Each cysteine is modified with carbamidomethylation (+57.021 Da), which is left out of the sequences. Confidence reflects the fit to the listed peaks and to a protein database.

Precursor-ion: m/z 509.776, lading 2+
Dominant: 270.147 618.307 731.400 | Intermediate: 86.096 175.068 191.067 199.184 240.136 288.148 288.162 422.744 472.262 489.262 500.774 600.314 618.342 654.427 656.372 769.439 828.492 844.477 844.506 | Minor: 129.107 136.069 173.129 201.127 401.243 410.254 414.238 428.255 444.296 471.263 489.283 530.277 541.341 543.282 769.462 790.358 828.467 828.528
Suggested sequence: SSLLEKGLDG, probability 0.99
Molecular formula: C43H75N11O17 | Intensity explained: 64% | Bonds covered: 6 of 9 | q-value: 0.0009 | Protein match: Dermcidin (DCD, P81605) | Position in protein: 63-72 | Taxon: Homo sapiens | Measured neutral mass: 1017.537 Da
Matched peaks: 731.40 y7 | 618.31 y6 | 270.15 b3-H2O | 844.48 y8 | 828.49 b8 | 86.10 imm L/I | 489.26 y5 | 422.74 y8^2 | 191.07 y2 | 472.26 b9^2 | 500.77 p-H2O^2 | 175.07 b2 | 401.24 b4 | 428.26 internal LEKG | 471.26 y5-H2O | 414.24 internal KGLD | 530.28 b5

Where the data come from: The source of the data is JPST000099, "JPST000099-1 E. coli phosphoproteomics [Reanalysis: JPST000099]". Source organism: Escherichia coli. Sample conditions: extract: phosphopeptide enrichment. The protease here was trypsin. Mass spectrometer used: TripleTOF 5600.